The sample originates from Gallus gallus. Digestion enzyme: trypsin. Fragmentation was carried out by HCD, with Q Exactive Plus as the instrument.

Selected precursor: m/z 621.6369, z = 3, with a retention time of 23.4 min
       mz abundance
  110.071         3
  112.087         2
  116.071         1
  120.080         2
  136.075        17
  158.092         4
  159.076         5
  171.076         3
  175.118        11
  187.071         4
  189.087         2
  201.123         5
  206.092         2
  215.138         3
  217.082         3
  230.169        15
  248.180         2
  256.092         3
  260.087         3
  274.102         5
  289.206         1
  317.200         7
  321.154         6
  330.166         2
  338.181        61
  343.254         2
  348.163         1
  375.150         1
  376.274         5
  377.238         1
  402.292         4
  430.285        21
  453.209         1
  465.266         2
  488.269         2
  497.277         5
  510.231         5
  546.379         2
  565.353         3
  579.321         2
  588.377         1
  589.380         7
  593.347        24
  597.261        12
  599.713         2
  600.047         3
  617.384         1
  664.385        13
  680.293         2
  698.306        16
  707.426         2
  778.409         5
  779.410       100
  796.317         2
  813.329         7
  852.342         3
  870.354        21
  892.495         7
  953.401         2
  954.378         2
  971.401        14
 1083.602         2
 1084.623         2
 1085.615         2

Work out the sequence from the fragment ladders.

Given a precursor m/z of 621.6369 and a charge of 3+, the neutral mass equals 1861.889 Da.

From the C-terminus, the y series, with water plus one proton (19.018) as its origin:
y1 175.118: +156.100 = R
y2 338.181: +163.063 = Y
y3 453.209: +115.028 = D
y4 510.231: +57.022 = G
y5 597.261: +87.030 = S
y6 698.306: +101.045 = T
y7 813.329: +115.023 = D
y8 870.354: +57.025 = G
y9 971.401: +101.047 = T
From the last y ion to the whole peptide (MH+): 891.50 = residues left unassigned

The b-ion series, read from the N-terminus, with a start of 1.007 (one proton):
b1 317.200: +316.193 = S with the terminal +229.16
b2 430.285: +113.085 = L/I
b3 593.347: +163.062 = Y
b4 664.385: +71.038 = A
b5 779.410: +115.025 = D
b6 892.495: +113.085 = L/I

Matched to [TMT6plex]-SLYADITGDTSGDYR, 1861.890 Da calc. Telling L from I takes more than these masses.

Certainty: 0.99
Matched peaks: {"y1": 175.118, "y2": 338.181, "y3": 453.209, "y4": 510.231, "y5": 597.261, "y6": 698.306, "y7": 813.329, "y8": 870.354, "y9": 971.401, "b1": 317.200, "b2": 430.285, "b3": 593.347, "b4": 664.385, "b5": 779.410, "b6": 892.495, "y1-17": 158.092, "y2-17": 321.154, "y6-18": 680.293, "y7-17": 796.317, "y8-18": 852.342, "y9-18": 953.401, "y9-17": 954.378, "a1": 289.206, "a2": 402.292, "a3": 565.353, "internal-TG": 159.076, "internal-TS-18": 171.076, "internal-AD": 187.071, "internal-TS": 189.087, "internal-IT": 215.138, "internal-DT": 217.082, "internal-TGD-18": 256.092, "internal-SGD": 260.087, "internal-TGD": 274.102, "internal-DIT": 330.166, "internal-TGDT": 375.150, "immonium R-17": 112.087, "immonium Y": 136.075, "intact tag": 230.169}